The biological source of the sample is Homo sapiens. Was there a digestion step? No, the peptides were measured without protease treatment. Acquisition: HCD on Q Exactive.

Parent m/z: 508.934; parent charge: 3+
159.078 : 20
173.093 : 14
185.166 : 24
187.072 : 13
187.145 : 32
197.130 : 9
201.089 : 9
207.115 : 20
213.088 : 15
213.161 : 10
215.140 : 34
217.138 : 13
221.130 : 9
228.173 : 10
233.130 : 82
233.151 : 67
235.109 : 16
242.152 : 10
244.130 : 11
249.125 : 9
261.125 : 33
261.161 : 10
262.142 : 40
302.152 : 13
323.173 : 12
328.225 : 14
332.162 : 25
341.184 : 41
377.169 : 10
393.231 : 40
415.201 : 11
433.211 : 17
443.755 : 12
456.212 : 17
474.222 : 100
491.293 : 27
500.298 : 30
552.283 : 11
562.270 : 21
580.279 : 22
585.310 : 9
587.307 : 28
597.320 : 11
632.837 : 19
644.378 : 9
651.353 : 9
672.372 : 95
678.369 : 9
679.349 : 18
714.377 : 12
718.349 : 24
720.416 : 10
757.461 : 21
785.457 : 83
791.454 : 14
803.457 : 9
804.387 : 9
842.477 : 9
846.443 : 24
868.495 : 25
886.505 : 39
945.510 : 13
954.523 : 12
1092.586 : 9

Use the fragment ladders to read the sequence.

Precursor record: m/z 508.934 | charge 3+ | neutral mass 1523.780 Da.

For the y series, read from the C-terminus and start from water plus a proton (19.018):
y2 262.142: +243.124 = a gap (could be D + K, or R + S, in either order)
y3 377.169: +115.027 = D
y4 474.222: +97.053 = P
y5 587.307: +113.085 = L/I
y6 718.349: +131.042 = M
y7 846.443: +128.094 = K
y8 945.510: +99.067 = V
y9 1092.586: +147.076 = F
MH+ exceeds the last y ion by 432.20, corresponding to a gap, not read here

b series, N-terminal end first, starting from the mass of a proton (1.007):
b2 261.125: +260.118 = a gap (could be L/I + M(+15.99), or P + Y, in either order)
b3 332.162: +71.037 = A
b4 433.211: +101.049 = T
b5 580.279: +147.068 = F
b6 679.349: +99.070 = V

Result: {260.118}ATFVKMLPD{243.124}, incomplete where a mass is shown. Leu and Ile weigh the same, so both are written L.

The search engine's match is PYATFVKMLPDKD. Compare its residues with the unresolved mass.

260.118 Da is PY, whose residues add up to 260.116.
243.124 Da is KD, whose residues add up to 243.122.
The whole peptide comes to 1523.769 Da, against 1523.780 measured.

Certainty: 0.99
Explained peaks:
- 262.142: y2
- 377.169: y3
- 474.222: y4
- 587.307: y5
- 718.349: y6
- 846.443: y7
- 945.510: y8
- 1092.586: y9
- 597.320: y10^2
- 632.837: y11^2
- 714.377: y12^2
- 261.125: b2
- 332.162: b3
- 433.211: b4
- 580.279: b5
- 679.349: b6
- 244.130: y2-H2O
- 456.212: y4-H2O
- 415.201: b4-H2O
- 562.270: b5-H2O
- 233.130: a2
- 552.283: a5
- 651.353: a6
- 341.184: int(PDK)